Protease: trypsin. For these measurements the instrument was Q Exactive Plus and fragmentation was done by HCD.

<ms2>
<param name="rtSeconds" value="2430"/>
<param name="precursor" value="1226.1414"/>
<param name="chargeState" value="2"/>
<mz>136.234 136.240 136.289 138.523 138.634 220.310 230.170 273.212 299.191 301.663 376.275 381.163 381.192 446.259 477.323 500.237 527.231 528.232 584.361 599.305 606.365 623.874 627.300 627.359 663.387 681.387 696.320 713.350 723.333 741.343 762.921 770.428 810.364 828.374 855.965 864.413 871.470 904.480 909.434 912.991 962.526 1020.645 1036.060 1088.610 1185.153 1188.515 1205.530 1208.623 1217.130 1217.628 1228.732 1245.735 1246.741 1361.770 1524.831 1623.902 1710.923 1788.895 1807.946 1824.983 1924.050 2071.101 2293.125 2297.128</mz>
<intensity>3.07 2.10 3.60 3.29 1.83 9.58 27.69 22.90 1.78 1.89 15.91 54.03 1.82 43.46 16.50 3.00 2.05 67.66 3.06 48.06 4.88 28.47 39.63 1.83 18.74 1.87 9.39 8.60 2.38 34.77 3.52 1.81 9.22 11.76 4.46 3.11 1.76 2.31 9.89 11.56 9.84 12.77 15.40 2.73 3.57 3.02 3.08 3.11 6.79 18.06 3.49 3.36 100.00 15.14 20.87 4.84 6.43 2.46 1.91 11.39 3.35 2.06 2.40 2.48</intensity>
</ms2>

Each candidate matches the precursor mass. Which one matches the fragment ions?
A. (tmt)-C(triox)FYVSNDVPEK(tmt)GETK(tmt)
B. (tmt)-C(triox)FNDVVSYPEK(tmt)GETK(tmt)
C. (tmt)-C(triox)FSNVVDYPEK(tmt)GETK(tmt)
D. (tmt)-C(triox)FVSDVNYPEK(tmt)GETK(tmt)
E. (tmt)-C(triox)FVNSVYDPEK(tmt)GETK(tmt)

(tmt)-C(triox)FVNSVYDPEK(tmt)GETK(tmt), choice E.

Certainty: 0.90
Fragment matches: 230.170 is cleaved tag, 376.275 is y1, 381.163 is b1, 477.323 is y2, 500.237 is a2, 528.232 is b2, 584.361 is internal PEK(tmt), 599.305 is a3, 606.365 is y3, 623.874 is y7²⁺, 627.300 is b3, 663.387 is y4, 681.387 is y8²⁺, 713.350 is a4, 723.333 is b4-H2O, 741.343 is b4, 762.921 is y9²⁺, 770.428 is internal PEK(tmt)GE, 810.364 is b5-H2O, 828.374 is b5, 855.965 is y11²⁺, 871.470 is internal PEK(tmt)GET, 904.480 is y12-NH3²⁺, 909.434 is b6-H2O, 912.991 is y12²⁺, 962.526 is y13²⁺, 1020.645 is y5, 1036.060 is y14²⁺, 1188.515 is b8-NH3, 1205.530 is b8, 1217.130 is p-H2O²⁺, 1217.628 is p-NH3²⁺, 1228.732 is y7-H2O, 1246.741 is y7, 1361.770 is y8, 1524.831 is y9, 1623.902 is y10, 1710.923 is y11, 1788.895 is b11, 1807.946 is y12-NH3, 1824.983 is y12, 1924.050 is y13, 2071.101 is y14